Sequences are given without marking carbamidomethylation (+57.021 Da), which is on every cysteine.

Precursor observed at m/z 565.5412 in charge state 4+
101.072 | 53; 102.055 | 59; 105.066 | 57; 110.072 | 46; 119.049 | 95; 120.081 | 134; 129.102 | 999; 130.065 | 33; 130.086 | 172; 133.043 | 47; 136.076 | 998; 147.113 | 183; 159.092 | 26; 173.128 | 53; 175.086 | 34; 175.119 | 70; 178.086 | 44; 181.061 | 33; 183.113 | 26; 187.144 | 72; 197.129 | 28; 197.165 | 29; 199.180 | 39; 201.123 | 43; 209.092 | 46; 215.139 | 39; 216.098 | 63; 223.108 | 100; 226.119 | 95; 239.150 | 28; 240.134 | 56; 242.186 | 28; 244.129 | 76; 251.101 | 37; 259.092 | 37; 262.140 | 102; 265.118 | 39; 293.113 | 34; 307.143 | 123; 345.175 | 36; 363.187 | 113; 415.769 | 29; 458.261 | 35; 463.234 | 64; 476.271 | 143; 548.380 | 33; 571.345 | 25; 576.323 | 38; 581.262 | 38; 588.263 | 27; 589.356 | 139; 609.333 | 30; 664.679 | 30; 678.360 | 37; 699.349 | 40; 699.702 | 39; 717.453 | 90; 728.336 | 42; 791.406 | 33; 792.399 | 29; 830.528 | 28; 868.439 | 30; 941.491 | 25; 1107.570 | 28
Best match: YSQKEDKYEEEIKILTDK (prob. 99%)
Precursor mass error: +1.7 ppm
Intensity explained: 70%
Backbone bonds with an ion: 9 of 17
From protein: Tropomyosin alpha-3 chain (TPM3, P06753)
Location: 215-232
Organism: Homo sapiens
Precursor neutral mass: 2258.136 Da
Ion assignments:
| m/z | ion |
|---|---|
| 101.072 | imm Q |
| 102.055 | imm E |
| 129.102 | y1-18 |
| 130.086 | y1-17 |
| 136.076 | imm Y |
| 147.113 | y1 |
| 187.144 | LT-28 internal |
| 197.129 | LT-18 internal |
| 215.139 | LT internal |
| 216.098 | SQ internal |
| 223.108 | a2 |
| 242.186 | IK internal |
| 244.129 | y2-18 |
| 251.101 | b2 |
| 259.092 | EE internal |
| 262.140 | y2 |
| 265.118 | YE-28 internal |
| 293.113 | YE internal |
| 345.175 | y3-18 |
| 363.187 | y3 |
| 415.769 | y7^2 |
| 458.261 | y4-18 |
| 476.271 | y4 |
| 571.345 | y5-18 |
| 589.356 | y5 |
| 609.333 | y10^2 |
| 717.453 | y6 |
| 830.528 | y7 |
| 868.439 | y14-17^2 |

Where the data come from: Source organism: Homo sapiens. Sample conditions: strain: HUVEC (primary human umbilical vein endothelial cells); material: endothelial cells; treatment: interleukin 1-beta; extract: nuclear protein fraction; method: label-free DDA, Q Exactive. Enzyme: trypsin. Which fragmentation method? HCD.